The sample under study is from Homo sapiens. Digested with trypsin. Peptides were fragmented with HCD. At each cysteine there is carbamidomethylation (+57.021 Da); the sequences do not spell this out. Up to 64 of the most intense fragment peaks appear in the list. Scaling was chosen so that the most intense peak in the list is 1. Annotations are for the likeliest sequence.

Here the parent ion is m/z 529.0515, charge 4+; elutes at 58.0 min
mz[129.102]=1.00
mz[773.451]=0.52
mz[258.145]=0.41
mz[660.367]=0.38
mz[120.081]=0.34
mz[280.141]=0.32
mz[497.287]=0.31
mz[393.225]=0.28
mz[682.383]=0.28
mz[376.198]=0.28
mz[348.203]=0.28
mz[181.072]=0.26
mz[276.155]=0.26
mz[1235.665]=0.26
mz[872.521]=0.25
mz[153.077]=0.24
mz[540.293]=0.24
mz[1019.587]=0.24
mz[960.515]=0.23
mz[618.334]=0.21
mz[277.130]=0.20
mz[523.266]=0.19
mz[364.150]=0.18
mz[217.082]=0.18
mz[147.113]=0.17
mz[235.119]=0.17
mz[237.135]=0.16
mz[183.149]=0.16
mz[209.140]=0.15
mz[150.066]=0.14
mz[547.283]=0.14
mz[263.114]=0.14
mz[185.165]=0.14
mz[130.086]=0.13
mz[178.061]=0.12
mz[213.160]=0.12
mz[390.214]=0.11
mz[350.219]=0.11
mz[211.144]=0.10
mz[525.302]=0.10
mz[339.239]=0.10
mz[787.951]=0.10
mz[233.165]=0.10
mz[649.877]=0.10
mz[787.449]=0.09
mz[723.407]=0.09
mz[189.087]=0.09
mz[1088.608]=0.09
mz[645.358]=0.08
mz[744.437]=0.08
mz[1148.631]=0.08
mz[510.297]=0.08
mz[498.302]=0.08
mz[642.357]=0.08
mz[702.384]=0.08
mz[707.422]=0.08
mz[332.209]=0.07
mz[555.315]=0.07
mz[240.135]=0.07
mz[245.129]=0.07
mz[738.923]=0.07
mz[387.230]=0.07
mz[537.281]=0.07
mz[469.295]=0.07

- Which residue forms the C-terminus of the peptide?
  Lysine, symbol K.

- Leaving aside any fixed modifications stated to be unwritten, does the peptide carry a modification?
  Yes. Modification(s): carbamylation on the N-terminus.

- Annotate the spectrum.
  y1 (147.113); y2 (276.155); y4 (547.283); y5 (660.367); y6 (773.451); y6(2+) (387.230); y7 (872.521); y8 (1019.587); y8(2+) (510.297); y9 (1148.631); y10 (1235.665); y10(2+) (618.334); y11(2+) (682.383); y12(2+) (738.923); y13(2+) (787.449); y13(3+) (525.302); b1 (181.072); b2 (280.141); b3 (393.225); b4 (540.293); y1-H2O (129.102); y1-NH3 (130.086); y2-H2O (258.145); y5-H2O (642.357); a1 (153.077); internal PL-CO (183.149); internal VL-CO (185.165); internal SE-CO (189.087); internal PL (211.144); internal VL (213.160); internal SE (217.082); internal FP (245.129); internal PLK (339.239); internal SEF (364.150); internal ILRD (498.302); internal PLKSE (555.315); internal PLKSEF (702.384); Imm-F (120.081); y13(2+) 13C (787.951)

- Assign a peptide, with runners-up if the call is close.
  - [Carbamyl]-HVLFPLKSEFVILRDEK, 99%

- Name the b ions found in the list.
  b1, b2, b3 and b4.

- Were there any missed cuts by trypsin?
  The enzyme failed to cut after K7 and R14, giving a count of 2.

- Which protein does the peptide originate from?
  Tyrosine--tRNA ligase, cytoplasmic (YARS1, P54577), residues 266 to 282.